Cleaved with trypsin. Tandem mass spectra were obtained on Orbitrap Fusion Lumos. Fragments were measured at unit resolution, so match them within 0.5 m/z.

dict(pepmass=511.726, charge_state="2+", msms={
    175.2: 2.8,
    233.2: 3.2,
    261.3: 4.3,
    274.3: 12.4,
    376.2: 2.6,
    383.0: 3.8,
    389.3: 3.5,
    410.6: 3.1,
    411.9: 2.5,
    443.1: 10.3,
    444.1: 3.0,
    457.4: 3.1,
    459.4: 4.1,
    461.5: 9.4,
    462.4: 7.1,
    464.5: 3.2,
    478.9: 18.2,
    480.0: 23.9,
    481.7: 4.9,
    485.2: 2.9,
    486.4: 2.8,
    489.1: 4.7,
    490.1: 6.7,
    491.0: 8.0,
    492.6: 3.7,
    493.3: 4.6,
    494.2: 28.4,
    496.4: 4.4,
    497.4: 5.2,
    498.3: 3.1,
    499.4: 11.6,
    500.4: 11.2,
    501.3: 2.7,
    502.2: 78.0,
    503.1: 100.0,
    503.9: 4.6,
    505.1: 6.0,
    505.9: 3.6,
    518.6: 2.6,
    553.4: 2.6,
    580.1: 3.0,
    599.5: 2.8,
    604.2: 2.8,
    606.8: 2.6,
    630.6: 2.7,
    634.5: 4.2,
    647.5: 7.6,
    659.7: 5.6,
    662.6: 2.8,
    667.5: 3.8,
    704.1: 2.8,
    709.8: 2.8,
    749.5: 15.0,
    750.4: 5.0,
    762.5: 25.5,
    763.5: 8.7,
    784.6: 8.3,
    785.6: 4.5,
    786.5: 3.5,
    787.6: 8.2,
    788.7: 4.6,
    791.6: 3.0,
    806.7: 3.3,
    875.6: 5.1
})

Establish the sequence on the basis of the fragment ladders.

The precursor, m/z 511.726 with charge state 2+, has neutral mass 1021.437 Da.

y ions: C-terminus first, starting mass water plus a proton (19.018):
y1 175.2: +156.2 = R
y2 274.3: +99.1 = V
y3 389.3: +115.0 = D
y5 647.5: +258.2 = tentatively E + E
y6 762.5: +115.0 = D
y7 875.6: +113.1 = L/I
From: last y ion; to: whole peptide (MH+); difference: 146.8 = tentatively F, or M(+15.99)

In the b series, reading runs from the N-terminus and begins at a proton (1.007):
b2 261.3: +260.3 = a gap, perhaps E + M, or F + L/I, or L/I + M(+15.99), or P + Y
b3 376.2: +114.9 = D
b5 634.5: +258.3 = tentatively E + E
b6 749.5: +115.0 = D
Remainder from the last b ion to MH+ minus water: 254.9 = a gap, perhaps R + V

That gives [gap 146.8]LD[gap 258.3]DVR; these steps do not settle the rest. I and L are not distinguished.

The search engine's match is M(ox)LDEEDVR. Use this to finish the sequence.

146.8: M(ox), 147.035 by calculation
258.3: EE, 258.085 by calculation
Total: 1021.439 Da calculated, 1021.437 Da from the precursor.

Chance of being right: 99%
Interpreted peaks:
175.2,y1
274.3,y2
389.3,y3
647.5,y5
762.5,y6
875.6,y7
261.3,b2
376.2,b3
634.5,b5
749.5,b6
233.2,a2
503.1,prec-H2O^2+
750.4,b6 13C
763.5,y6 13C